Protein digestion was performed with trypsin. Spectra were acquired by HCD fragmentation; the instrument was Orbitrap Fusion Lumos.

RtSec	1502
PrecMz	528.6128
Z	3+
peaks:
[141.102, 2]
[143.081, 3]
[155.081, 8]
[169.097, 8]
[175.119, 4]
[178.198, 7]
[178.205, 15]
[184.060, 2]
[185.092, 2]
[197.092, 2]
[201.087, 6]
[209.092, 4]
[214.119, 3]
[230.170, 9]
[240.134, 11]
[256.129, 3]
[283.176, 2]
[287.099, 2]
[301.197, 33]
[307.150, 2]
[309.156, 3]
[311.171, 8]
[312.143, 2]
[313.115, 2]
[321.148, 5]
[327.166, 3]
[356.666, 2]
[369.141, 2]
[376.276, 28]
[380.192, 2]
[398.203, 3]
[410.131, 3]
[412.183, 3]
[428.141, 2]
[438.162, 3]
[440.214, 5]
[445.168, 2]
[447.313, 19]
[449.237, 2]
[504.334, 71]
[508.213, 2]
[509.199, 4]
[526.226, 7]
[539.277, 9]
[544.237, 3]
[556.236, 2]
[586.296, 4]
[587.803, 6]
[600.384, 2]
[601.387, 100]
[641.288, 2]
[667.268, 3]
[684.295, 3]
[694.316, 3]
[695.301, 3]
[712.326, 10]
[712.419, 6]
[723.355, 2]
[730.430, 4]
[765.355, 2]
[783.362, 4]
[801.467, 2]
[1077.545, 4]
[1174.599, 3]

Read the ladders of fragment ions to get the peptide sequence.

Charge 3+ and m/z 528.6128 put the neutral mass of the precursor at 1582.817 Da.

y ladder as read from the C-terminus, with water plus a proton (19.018) as the base:
y1 376.276: +357.258 = K(+229.16)
y2 447.313: +71.037 = A
y3 504.334: +57.021 = G
y4 601.387: +97.053 = P
y5 730.430: +129.043 = E
y6 801.467: +71.037 = A
Delta mass, final y ion to intact peptide (MH+): 782.36 = unidentified residues

In the b series, reading runs from the N-terminus and begins at a proton (1.007):
b2 214.119: +213.112 = maybe G + R, or N + V; order not shown
b(n) 544.237: +330.118 = unidentified residues
b(n) 641.288: +97.051 = P
b(n) 712.326: +71.038 = A
b(n) 783.362: +71.036 = A

That gives <213.112><330.118>PAAAEPGAK[+229.1629]; these steps do not settle the rest.

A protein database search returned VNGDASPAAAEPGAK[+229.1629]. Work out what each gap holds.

VN accounts for the 213.112 gap (calc. 213.111).
GDAS accounts for the 330.118 gap (calc. 330.118).
Total: 1582.815 Da calculated, 1582.817 Da from the precursor.

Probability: 99%
Fragment assignments:
mz,ion
601.387,y4
504.334,y3
301.197,y4++
376.276,y1
447.313,y2
240.134,internal PAA
712.326,b8
230.170,tag ion
311.171,internal PAAA
169.097,internal PA
155.081,internal PG
526.226,b6-H2O
201.087,internal AE
712.419,y5-H2O
440.214,internal PAAAE
783.362,b9
730.430,y5
694.316,b8-H2O
256.129,internal ASP
214.119,b2
327.166,internal ASPA
695.301,b8-NH3
544.237,b6
143.081,internal AA
801.467,y6
641.288,b7
765.355,b9-H2O
369.141,b4-NH3
287.099,internal NGD
185.092,internal SP
141.102,internal PA-CO
197.092,b2-NH3